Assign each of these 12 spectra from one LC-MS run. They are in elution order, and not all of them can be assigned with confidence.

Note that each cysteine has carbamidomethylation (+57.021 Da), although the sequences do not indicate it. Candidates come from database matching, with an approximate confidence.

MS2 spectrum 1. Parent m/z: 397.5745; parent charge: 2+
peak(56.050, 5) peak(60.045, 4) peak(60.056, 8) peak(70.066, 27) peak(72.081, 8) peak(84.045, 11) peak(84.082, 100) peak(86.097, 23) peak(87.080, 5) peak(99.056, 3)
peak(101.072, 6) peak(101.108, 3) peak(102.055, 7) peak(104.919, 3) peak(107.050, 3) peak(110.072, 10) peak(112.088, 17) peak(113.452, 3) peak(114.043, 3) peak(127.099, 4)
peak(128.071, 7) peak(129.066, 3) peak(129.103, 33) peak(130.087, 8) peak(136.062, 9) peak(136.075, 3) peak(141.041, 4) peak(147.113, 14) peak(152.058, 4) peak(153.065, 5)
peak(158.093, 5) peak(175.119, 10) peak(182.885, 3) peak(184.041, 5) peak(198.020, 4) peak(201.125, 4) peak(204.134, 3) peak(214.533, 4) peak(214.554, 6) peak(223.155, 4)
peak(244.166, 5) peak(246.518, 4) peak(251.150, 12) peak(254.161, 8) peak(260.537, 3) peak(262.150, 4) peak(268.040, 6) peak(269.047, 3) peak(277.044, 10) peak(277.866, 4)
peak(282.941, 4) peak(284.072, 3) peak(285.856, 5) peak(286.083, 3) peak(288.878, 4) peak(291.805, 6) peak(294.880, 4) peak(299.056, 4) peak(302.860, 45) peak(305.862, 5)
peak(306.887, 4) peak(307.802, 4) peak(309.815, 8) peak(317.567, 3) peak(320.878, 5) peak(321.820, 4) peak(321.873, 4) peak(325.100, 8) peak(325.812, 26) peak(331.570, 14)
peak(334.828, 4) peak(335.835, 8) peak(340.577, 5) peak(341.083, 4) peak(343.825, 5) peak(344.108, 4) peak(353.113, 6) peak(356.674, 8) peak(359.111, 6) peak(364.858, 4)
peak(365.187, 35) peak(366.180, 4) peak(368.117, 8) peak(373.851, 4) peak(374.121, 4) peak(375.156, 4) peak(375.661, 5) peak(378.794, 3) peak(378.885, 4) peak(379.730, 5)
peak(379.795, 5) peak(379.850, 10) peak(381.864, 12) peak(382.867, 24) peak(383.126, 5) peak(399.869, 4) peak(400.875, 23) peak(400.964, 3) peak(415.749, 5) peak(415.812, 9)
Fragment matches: no ion series assigned
Top candidate: not identified
Precursor neutral mass: 793.134 Da

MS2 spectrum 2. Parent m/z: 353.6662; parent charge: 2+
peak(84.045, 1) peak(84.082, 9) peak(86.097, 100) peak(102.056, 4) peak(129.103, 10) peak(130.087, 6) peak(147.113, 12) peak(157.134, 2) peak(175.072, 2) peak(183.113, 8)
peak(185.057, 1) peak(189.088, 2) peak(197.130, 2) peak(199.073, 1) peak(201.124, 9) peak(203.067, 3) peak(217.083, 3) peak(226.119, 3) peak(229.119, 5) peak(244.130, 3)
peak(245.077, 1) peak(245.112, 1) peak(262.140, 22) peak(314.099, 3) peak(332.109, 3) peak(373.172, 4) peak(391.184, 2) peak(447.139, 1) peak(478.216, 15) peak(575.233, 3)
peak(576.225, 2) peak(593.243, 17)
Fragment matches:
| m/z | ion |
|---|---|
| 86.097 | immonium L/I |
| 593.243 | y_6 |
| 229.119 | y_2-H2O |
| 373.172 | b_4 |
| 575.233 | b_6 |
| 203.067 | DS internal |
| 175.072 | SS internal |
| 185.057 | DS-H2O internal |
Top candidate: LGDSSDL, weak, 40%; alternatively another sequence or form, weak, 60%
Precursor neutral mass: 705.318 Da

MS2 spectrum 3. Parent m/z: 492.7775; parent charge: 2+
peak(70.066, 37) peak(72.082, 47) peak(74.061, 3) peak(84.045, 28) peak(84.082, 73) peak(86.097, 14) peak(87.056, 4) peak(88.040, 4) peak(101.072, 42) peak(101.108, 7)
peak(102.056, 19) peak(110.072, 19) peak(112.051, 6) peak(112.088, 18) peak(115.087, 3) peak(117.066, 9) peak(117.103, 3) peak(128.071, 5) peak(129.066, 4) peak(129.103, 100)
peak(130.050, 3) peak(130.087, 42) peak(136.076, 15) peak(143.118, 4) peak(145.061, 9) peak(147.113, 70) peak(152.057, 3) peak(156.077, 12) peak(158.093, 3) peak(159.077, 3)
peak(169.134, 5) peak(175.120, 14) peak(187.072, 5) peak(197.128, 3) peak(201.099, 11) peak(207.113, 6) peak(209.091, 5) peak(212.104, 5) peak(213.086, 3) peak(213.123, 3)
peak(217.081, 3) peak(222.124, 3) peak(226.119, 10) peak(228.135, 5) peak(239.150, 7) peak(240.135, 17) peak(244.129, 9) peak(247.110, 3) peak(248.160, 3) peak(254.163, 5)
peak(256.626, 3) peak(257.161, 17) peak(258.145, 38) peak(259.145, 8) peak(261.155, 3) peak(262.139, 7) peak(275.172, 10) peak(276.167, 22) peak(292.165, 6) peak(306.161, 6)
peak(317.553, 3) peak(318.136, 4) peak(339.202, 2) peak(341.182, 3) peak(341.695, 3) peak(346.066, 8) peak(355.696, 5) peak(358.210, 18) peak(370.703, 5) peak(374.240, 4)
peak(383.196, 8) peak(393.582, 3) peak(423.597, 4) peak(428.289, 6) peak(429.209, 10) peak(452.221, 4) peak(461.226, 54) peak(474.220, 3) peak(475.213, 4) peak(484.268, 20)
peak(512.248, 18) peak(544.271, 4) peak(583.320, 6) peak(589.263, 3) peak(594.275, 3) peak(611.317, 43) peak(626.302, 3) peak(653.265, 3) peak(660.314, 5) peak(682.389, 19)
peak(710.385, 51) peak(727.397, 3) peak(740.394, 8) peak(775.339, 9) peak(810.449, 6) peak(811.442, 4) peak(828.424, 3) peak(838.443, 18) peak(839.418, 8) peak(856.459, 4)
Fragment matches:
| m/z | ion |
|---|---|
| 129.103 | y_1-H2O |
| 84.082 | immonium K-NH3 |
| 147.113 | y_1 |
| 710.385 | b_6 |
| 72.082 | immonium V |
| 611.317 | b_5 |
| 130.087 | y_1-NH3 |
| 101.072 | immonium Q |
| 258.145 | y_2-NH3 |
| 70.066 | immonium P |
| 84.045 | immonium E-H2O |
| 484.268 | prec-NH3^2+ |
| 102.056 | immonium E |
| 682.389 | a_6 |
| 512.248 | b_4 |
| 112.088 | immonium R-NH3 |
| 838.443 | b_7 |
| 257.161 | y_2-H2O |
| 275.172 | y_2 |
| 101.108 | immonium K |
| 306.161 | b_5^2+ |
| 810.449 | a_7 |
| 583.320 | a_5 |
| 254.163 | b_2 |
| 355.696 | b_6^2+ |
| 374.240 | y_3 |
| 256.626 | b_4^2+ |
Top candidate: PREEVVQK, weak, 55%; alternatively another sequence or form, weak, 45%
Precursor neutral mass: 983.540 Da

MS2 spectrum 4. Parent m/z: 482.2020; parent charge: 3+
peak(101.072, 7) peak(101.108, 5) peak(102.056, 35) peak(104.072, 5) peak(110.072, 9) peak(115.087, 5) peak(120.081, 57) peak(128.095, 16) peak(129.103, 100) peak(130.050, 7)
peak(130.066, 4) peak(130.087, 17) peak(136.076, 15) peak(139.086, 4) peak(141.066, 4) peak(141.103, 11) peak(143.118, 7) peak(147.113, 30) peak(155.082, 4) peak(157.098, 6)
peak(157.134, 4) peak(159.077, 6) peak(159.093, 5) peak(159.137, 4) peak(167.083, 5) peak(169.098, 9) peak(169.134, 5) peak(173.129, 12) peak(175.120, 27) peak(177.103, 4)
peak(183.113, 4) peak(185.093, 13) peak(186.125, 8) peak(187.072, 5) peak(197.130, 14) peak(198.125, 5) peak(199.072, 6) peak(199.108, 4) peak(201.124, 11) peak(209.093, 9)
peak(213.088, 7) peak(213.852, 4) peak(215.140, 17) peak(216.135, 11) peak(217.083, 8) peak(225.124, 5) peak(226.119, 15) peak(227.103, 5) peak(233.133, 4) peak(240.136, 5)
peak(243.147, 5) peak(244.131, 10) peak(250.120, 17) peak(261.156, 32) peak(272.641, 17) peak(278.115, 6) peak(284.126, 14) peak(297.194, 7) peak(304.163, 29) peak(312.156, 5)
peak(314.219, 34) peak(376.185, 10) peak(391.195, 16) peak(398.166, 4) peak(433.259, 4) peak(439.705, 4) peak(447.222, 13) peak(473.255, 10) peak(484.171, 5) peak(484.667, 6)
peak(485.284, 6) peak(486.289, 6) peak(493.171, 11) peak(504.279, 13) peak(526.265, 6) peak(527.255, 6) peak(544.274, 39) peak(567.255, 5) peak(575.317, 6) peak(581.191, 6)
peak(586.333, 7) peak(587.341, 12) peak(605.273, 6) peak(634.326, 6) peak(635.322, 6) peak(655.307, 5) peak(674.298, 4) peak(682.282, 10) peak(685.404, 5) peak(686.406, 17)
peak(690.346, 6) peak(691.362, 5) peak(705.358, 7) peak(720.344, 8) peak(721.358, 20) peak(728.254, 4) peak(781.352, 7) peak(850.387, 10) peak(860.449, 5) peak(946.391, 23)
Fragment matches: no ion series assigned
Top candidate: unknown
Precursor neutral mass: 1443.584 Da

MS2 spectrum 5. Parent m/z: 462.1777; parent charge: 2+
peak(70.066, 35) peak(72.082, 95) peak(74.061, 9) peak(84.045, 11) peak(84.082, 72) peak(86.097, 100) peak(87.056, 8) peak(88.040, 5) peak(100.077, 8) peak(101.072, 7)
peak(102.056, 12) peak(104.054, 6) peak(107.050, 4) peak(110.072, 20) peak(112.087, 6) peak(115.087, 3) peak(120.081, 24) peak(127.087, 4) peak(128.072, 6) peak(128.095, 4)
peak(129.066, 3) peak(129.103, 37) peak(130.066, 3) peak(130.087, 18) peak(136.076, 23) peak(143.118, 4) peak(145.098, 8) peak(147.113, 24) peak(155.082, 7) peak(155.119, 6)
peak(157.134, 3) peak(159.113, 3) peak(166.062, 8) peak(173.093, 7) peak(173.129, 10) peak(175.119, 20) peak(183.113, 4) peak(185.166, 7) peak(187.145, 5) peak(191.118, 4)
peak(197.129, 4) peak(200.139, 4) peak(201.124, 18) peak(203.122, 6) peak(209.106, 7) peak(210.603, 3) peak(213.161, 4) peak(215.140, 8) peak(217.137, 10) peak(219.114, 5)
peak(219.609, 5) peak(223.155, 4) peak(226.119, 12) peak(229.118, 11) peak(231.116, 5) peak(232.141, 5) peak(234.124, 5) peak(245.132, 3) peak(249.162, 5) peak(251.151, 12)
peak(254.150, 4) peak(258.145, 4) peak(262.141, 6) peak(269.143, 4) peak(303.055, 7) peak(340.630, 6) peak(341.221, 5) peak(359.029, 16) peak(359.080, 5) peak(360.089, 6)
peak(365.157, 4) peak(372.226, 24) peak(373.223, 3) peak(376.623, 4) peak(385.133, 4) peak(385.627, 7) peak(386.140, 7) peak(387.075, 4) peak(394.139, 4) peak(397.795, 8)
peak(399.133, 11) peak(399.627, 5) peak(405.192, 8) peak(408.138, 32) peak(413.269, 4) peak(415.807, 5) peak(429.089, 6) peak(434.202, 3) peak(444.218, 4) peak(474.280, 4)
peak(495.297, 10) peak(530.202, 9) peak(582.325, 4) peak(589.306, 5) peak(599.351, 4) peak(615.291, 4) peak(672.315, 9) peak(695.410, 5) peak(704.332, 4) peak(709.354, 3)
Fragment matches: no ion series assigned
Top candidate: no peptide assigned
Precursor neutral mass: 922.341 Da

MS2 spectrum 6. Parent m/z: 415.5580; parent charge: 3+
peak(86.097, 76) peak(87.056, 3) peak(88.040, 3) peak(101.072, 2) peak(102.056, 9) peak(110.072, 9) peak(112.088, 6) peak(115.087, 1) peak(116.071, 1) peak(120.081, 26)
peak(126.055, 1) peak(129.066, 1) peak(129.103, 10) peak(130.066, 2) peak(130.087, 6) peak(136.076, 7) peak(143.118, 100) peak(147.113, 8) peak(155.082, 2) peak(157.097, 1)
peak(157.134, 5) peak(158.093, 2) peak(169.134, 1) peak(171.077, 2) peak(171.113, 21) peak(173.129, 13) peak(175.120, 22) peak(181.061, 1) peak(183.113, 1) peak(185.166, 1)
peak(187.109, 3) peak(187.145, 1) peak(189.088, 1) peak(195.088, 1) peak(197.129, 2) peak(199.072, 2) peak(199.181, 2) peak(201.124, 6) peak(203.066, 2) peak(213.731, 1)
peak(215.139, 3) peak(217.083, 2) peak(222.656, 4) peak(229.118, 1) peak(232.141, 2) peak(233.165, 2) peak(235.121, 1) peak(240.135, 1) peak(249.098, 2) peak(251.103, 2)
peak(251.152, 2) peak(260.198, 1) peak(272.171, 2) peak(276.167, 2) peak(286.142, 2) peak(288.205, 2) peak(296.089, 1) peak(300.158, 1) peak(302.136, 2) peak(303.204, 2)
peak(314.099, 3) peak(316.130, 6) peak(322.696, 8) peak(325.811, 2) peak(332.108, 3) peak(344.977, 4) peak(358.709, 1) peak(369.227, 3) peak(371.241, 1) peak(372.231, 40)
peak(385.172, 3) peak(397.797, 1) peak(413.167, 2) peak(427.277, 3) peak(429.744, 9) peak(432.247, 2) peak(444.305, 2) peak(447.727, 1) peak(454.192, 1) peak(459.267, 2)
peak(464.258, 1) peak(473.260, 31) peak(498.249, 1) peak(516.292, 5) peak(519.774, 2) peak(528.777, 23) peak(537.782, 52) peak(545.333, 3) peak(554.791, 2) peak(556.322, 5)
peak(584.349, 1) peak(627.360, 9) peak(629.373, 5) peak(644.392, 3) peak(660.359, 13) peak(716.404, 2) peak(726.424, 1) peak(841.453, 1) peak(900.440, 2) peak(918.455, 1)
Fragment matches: no ion series assigned
Top candidate: no confident match
Precursor neutral mass: 1243.652 Da

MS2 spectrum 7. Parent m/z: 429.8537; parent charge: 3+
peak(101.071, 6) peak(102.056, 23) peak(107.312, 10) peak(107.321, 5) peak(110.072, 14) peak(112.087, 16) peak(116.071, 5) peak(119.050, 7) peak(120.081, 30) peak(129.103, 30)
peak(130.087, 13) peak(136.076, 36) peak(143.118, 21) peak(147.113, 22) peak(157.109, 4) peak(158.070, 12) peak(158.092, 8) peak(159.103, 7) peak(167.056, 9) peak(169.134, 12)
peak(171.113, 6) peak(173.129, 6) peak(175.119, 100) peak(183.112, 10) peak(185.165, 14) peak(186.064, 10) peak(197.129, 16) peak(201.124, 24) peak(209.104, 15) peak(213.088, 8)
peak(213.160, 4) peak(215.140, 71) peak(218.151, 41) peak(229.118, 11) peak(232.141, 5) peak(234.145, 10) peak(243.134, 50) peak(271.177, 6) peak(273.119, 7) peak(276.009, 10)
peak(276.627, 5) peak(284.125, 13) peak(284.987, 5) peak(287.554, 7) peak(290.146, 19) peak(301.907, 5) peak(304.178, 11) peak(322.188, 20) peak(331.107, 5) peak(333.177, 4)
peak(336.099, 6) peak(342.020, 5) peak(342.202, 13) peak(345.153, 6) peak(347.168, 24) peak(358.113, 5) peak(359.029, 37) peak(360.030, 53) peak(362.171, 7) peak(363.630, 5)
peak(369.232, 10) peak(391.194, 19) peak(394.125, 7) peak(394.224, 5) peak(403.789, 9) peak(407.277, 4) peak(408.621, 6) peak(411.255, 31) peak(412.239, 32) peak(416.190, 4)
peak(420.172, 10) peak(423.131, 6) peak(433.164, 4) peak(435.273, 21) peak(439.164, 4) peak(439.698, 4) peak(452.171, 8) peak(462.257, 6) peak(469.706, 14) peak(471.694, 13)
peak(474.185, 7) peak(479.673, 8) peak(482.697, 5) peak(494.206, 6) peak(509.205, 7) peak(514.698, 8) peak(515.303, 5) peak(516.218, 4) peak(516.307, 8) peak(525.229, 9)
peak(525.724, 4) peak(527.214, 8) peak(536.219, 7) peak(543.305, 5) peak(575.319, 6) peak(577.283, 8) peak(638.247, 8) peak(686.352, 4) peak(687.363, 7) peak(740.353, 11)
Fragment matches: no ion series assigned
Top candidate: not identified
Precursor neutral mass: 1286.539 Da

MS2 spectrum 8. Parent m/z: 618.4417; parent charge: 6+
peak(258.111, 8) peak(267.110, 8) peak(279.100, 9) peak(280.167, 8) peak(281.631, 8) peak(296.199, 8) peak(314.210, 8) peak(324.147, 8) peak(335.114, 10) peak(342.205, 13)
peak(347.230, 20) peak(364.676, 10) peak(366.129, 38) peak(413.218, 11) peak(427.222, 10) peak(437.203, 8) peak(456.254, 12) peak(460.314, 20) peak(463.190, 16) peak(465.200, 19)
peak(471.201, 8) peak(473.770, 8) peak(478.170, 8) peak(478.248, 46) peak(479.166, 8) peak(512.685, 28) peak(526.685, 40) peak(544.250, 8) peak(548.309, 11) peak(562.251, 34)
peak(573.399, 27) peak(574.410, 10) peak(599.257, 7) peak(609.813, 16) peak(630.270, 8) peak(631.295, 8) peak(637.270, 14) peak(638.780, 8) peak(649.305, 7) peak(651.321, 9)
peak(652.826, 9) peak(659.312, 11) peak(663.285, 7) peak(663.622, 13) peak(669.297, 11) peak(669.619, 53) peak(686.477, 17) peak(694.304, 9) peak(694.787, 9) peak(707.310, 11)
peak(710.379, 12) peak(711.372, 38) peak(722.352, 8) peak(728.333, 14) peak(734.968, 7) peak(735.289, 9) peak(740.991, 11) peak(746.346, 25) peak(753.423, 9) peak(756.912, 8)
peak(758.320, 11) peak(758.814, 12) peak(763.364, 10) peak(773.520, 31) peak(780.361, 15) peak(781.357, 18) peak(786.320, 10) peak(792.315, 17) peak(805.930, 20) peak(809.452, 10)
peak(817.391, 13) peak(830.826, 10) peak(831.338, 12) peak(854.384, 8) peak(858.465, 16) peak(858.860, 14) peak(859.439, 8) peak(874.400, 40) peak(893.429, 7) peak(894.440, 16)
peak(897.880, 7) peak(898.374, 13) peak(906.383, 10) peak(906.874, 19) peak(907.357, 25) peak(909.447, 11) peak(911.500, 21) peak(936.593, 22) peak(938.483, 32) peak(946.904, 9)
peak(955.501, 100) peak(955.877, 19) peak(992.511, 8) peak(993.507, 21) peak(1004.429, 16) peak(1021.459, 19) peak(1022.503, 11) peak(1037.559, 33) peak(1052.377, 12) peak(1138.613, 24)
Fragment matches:
| m/z | ion |
|---|---|
| 874.400 | y_8 |
| 746.346 | y_6 |
| 1021.459 | y_9 |
| 781.357 | b_13^2+ |
| 1004.429 | y_9-NH3 |
| 728.333 | y_6-H2O |
| 817.391 | y_7 |
| 710.379 | b_7-CH4SO |
| 413.218 | y_3 |
| 364.676 | y_6-H2O^2+ |
| 296.199 | b_3-H2O |
| 314.210 | b_3 |
Top candidate: VLTAM(+15.99)NQTWHPEHFFCSHCGEVFGAEGFHEK, weak, 60%; alternatively another sequence or form, weak, 40%
Precursor neutral mass: 3704.607 Da

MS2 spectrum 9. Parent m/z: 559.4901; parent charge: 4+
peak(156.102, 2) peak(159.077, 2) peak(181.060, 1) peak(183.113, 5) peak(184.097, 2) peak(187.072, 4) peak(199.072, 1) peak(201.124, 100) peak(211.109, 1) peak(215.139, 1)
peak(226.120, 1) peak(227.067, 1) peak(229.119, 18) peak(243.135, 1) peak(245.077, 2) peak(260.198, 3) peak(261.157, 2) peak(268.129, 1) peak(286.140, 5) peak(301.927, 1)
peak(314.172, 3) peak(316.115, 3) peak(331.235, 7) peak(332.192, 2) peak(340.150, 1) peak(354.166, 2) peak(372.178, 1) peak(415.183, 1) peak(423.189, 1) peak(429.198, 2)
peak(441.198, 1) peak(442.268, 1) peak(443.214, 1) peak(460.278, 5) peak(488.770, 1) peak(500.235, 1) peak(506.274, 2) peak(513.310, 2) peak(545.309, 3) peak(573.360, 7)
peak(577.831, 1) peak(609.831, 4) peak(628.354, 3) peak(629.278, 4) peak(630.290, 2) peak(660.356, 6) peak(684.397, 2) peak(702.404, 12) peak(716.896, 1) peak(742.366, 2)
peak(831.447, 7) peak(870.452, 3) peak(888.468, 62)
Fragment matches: no ion series assigned
Top candidate: none found
Precursor neutral mass: 2233.931 Da

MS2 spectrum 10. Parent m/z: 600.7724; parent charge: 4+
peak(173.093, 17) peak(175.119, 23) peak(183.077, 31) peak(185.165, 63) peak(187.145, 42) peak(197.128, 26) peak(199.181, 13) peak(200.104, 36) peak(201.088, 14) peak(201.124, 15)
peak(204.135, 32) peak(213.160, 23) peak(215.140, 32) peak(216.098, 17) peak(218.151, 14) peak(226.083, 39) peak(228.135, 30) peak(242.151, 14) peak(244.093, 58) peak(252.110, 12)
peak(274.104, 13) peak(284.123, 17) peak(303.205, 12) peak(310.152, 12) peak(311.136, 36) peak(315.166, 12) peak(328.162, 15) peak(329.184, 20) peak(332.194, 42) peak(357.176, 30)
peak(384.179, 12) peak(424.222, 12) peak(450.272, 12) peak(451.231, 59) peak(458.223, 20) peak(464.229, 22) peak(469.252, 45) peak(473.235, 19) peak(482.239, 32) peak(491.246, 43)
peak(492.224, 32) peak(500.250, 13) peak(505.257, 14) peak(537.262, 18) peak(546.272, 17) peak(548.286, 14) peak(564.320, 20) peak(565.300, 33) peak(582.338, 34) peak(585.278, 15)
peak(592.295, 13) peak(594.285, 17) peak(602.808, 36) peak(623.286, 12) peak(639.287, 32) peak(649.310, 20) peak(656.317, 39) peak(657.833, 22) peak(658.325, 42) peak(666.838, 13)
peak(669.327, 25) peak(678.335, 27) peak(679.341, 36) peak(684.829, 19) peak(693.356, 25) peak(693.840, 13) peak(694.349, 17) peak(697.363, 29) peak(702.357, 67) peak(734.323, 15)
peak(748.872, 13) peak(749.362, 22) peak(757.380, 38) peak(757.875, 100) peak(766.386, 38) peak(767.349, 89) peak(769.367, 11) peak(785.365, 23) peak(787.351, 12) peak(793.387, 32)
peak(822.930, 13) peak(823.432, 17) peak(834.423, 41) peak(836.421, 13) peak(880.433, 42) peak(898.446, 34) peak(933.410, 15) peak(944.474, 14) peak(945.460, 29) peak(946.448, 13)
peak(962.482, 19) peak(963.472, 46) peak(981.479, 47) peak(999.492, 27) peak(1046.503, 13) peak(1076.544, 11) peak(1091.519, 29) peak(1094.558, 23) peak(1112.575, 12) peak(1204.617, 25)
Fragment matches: no ion series assigned
Top candidate: unknown
Precursor neutral mass: 2399.060 Da

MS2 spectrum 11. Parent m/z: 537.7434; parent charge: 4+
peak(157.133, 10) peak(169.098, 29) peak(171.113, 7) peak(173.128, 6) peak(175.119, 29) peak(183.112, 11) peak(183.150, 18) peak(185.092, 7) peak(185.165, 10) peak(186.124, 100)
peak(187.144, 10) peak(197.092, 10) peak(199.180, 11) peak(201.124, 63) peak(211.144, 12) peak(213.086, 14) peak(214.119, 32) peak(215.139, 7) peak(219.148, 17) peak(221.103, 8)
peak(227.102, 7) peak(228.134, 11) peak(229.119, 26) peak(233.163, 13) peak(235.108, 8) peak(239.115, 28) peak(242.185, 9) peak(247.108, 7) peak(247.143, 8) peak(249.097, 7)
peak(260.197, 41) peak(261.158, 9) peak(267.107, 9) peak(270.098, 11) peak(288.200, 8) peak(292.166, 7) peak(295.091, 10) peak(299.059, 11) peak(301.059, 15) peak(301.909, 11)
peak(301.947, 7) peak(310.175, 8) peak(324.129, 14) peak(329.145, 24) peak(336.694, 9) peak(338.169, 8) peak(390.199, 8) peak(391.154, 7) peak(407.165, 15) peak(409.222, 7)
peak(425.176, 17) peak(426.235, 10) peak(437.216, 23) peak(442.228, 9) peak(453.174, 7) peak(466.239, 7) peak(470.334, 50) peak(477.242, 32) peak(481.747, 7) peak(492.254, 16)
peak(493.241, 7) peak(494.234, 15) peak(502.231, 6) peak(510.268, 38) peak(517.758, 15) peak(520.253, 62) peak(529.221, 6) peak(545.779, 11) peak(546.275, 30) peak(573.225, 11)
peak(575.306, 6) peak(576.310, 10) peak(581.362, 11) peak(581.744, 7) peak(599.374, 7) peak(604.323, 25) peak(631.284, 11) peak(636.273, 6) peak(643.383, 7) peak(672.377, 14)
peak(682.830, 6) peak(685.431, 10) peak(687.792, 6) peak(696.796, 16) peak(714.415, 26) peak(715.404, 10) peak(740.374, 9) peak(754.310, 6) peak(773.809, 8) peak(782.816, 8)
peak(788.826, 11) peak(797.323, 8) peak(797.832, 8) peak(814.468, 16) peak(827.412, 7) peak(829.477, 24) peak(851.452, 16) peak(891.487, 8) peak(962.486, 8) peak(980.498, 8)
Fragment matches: no ion series assigned
Top candidate: none found
Precursor neutral mass: 2146.944 Da

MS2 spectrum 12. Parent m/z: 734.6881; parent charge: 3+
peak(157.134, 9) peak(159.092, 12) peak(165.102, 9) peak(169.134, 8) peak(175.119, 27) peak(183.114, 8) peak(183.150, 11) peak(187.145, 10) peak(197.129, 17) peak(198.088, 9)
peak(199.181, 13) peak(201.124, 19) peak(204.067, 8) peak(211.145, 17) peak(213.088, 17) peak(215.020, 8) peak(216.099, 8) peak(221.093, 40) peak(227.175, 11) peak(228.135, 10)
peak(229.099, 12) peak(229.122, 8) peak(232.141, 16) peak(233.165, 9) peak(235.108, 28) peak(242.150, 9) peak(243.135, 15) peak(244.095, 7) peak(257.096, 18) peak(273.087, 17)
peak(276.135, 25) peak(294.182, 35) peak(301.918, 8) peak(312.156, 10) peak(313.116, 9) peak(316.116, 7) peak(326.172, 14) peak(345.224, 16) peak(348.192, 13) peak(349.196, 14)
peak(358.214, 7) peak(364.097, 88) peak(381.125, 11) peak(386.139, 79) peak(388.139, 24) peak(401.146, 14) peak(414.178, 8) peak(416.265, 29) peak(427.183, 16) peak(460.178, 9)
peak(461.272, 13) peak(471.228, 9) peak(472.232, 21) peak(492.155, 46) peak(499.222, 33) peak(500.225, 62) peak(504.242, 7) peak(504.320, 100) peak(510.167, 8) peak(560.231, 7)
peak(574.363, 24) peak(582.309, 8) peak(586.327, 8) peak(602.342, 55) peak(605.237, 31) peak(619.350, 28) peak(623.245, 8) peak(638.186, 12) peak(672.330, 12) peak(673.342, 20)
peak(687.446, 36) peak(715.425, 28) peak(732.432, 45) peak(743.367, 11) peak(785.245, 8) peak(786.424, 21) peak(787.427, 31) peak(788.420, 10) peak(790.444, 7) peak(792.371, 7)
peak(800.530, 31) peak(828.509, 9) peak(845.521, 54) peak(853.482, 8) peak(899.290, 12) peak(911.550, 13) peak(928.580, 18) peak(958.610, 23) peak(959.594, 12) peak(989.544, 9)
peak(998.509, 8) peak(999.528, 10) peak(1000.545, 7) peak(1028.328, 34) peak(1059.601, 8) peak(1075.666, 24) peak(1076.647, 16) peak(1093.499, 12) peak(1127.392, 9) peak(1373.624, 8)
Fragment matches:
| m/z | ion |
|---|---|
| 687.446 | y_6 |
| 1028.328 | b_8 |
| 800.530 | y_7 |
| 1075.666 | y_9 |
| 574.363 | y_5 |
| 928.580 | y_8 |
| 461.272 | y_4 |
| 911.550 | y_8-NH3 |
| 638.186 | b_5 |
| 899.290 | b_7 |
| 1127.392 | b_9 |
| 785.245 | b_6 |
Top candidate: MEM(+15.99)DDFNEVFQILLNTVK, moderate, 65%; alternatively M(+15.99)EMDDFNEVFQILLNTVK, very weak, 20%
Taxon: Homo sapiens
Precursor neutral mass: 2201.042 Da

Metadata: The specimen is from Homo sapiens. Experimental condition: time: 7 h; method: label-free. Enzymatic digestion was performed using trypsin. Peptides were fragmented with HCD.